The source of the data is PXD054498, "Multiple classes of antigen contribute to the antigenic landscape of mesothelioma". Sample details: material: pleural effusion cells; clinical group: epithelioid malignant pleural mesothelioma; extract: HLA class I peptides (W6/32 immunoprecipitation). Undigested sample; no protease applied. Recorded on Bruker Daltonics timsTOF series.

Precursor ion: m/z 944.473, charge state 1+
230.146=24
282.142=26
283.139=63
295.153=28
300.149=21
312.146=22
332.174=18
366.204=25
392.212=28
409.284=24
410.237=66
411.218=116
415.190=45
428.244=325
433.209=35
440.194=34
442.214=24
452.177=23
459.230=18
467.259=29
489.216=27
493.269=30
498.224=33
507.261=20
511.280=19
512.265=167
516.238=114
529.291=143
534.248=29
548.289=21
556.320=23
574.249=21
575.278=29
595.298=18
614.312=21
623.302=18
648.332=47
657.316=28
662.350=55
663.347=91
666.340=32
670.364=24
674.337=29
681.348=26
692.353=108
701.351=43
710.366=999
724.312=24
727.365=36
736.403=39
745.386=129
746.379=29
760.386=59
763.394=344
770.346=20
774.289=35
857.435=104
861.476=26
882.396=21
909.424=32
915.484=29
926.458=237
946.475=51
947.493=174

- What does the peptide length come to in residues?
  Number of residues: 8.

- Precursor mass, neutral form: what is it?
  With 1.00728 as the proton mass, (m/z − 1.00728) × 1 = 943.466 Da.

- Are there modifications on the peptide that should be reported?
  No modification to report.

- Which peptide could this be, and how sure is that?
  SFPTTKTY
Match confidence: 99%

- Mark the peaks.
  230.146 = internal-TK, 282.142 = internal-PTT-H2O, 283.139 = y2, 300.149 = internal-PTT, 411.218 = y3, 415.190 = b4-H2O, 428.244 = internal-PTTK, 433.209 = b4, 512.265 = y4, 516.238 = b5-H2O, 529.291 = internal-PTTKT, 534.248 = b5, 595.298 = y5-H2O, 662.350 = b6, 692.353 = y6-H2O, 710.366 = y6, 745.386 = b7-H2O, 746.379 = b7-NH3, 763.394 = b7, 857.435 = y7, 926.458 = prec-H2O

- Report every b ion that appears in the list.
  b4, b5, b6 and b7.

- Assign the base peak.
  m/z 710.366 corresponds to y6, i.e. the last 6 residues (PTTKTY), charge 1+.